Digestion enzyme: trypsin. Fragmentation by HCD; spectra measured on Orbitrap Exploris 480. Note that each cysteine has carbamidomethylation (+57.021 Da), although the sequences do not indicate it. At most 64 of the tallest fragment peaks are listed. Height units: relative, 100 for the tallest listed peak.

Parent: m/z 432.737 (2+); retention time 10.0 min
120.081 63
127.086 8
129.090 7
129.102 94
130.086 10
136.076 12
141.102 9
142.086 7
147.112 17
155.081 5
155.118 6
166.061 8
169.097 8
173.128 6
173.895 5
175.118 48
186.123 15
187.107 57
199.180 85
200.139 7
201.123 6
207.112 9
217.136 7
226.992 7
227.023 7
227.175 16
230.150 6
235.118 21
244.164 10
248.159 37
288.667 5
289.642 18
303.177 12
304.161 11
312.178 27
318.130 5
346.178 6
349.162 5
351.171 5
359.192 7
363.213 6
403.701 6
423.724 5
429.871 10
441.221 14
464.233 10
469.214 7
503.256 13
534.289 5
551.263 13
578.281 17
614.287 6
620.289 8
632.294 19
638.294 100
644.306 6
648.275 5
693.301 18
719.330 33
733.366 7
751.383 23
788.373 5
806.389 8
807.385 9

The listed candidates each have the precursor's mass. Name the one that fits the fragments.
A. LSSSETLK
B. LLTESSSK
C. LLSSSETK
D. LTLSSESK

C = LLSSSETK. b and y ions with a match: 3 for A, 4 for B, 7 for C and 2 for D.

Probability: 0.99
Ion assignments:
638.29 → y6
129.10 → y1-H2O
199.18 → a2
248.16 → y2
751.38 → y7
147.11 → y1
227.18 → b2
551.26 → y5
464.23 → y4
130.09 → y1-NH3
620.29 → y6-H2O
733.37 → y7-H2O
359.19 → y3-H2O
230.15 → y2-H2O
318.13 → internal SET
423.72 → precursor-H2O++